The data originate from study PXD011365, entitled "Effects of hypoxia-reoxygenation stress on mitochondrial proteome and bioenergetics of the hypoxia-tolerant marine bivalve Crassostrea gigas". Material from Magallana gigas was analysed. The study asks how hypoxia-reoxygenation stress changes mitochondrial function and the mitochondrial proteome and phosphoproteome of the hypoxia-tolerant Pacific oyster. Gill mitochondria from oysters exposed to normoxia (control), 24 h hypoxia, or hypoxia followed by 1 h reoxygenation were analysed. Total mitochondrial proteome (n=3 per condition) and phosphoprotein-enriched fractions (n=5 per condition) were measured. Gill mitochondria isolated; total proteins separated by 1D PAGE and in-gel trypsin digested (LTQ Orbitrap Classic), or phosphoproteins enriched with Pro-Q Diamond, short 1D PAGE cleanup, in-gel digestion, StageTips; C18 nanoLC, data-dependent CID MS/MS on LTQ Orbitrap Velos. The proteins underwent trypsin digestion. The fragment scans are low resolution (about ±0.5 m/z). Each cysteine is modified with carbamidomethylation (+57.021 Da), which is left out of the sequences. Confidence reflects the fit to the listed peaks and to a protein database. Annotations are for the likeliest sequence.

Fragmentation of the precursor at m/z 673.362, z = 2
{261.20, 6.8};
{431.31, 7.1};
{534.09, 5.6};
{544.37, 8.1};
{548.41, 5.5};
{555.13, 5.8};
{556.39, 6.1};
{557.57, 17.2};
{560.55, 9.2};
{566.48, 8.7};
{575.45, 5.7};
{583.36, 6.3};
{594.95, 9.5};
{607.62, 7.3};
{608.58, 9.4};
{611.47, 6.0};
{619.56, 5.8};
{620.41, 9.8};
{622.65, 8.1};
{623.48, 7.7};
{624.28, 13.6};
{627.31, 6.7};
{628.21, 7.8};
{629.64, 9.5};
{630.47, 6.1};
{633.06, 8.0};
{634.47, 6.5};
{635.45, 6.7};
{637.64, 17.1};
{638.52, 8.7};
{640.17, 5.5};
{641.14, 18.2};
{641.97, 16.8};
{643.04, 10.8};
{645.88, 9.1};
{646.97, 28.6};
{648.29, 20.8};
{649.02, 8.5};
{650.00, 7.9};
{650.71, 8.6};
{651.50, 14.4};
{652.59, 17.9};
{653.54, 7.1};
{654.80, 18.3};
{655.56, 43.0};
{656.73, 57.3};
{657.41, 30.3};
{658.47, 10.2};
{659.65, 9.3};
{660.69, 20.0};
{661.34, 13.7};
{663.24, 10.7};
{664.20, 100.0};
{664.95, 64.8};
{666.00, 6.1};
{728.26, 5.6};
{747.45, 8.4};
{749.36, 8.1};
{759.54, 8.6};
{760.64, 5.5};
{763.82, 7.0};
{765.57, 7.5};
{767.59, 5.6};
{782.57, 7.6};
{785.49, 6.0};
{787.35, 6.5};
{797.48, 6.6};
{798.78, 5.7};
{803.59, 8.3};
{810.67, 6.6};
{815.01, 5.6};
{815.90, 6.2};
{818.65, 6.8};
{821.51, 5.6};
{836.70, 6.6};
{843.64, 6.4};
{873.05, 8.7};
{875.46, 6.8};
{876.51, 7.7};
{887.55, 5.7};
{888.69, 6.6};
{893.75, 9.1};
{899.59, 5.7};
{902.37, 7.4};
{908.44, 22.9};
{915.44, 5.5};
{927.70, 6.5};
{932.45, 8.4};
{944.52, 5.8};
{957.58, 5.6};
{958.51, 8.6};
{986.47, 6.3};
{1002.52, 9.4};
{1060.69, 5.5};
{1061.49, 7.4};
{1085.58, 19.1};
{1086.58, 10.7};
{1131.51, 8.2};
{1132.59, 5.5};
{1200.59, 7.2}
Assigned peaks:
ion	m/z
y4	431.31
y5 +L	544.37
y6 +I	657.41
y9 +GDQ	957.58
b8	915.44
b9 +A	986.47
y10 or b10	1085.58
precursor-H2O²⁺	664.20
y6 iso1	658.47
Proposed sequence: LM(+15.99)QGDQILAVNK 0.99
Modified residues: oxidation on M2 | Elemental formula: C57H100N16O19S | Calculated monoisotopic mass: 1344.7071 Da | Intensity explained: 17% | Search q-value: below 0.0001 | Neutral mass: 1344.709 Da | Residues the ladder does not order: L1-Q3, G4-Q6, V10-K12